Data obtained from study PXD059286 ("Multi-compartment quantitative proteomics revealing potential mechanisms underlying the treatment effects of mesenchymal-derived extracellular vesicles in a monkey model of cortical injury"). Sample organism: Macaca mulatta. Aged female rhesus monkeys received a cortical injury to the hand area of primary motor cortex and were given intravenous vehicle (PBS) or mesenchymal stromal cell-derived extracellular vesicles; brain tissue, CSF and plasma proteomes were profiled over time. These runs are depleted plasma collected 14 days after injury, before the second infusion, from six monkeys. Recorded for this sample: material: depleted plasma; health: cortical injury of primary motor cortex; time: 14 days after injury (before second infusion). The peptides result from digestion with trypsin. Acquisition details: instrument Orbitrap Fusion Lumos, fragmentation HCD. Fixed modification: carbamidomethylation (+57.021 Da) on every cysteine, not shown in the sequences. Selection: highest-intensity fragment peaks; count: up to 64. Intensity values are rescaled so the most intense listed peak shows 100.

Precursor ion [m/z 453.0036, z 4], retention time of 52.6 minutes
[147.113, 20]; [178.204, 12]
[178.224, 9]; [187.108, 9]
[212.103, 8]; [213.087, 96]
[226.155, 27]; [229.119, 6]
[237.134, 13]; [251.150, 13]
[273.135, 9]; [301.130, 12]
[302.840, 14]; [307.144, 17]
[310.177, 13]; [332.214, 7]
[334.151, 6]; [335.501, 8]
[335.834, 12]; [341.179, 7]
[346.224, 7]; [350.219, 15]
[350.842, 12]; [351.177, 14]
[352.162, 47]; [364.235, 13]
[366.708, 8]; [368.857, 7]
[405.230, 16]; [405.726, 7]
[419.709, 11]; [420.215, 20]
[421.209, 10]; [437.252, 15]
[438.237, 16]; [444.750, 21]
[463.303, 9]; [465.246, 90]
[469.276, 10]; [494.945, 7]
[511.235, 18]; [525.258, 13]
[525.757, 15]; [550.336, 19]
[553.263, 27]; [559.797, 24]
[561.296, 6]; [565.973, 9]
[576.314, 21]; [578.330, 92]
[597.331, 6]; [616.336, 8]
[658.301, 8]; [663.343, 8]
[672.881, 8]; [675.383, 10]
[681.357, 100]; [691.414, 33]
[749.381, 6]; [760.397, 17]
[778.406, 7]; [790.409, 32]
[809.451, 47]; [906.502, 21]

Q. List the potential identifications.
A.
#1 IDVHLLPDPKKDQYK (confidence 99%)

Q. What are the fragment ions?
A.
y1: 147.11
internal-PD: 213.09
internal-PK: 226.16
b2: 229.12
internal-VH: 237.13
internal-HL: 251.15
y7³⁺: 302.84
y2: 310.18
y5²⁺: 341.18
internal-VHL: 350.22
internal-DVH: 352.16
internal-HLL: 364.24
y6²⁺: 405.23
y3-NH3: 421.21
a4: 437.25
y3: 438.24
y7-H2O²⁺: 444.75
internal-VHLL: 463.30
b4: 465.25
internal-DPKK: 469.28
a5: 550.34
y4: 553.26
y9²⁺: 559.80
y14³⁺: 565.97
b5: 578.33
internal-PKKDQ: 597.33
y10²⁺: 616.34
y5-H2O: 663.34
y11²⁺: 672.88
y5: 681.36
b6: 691.41
internal-PKKDQY: 760.40
y6: 809.45
y7: 906.50

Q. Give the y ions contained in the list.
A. y1, y2, y3, y4, y5, y6, y7, y9, y10, y11 and y14.

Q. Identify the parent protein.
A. Complement factor H (CFH, H9H3P6), residues 574 to 588; the same sequence is also encoded elsewhere (other genes: 1).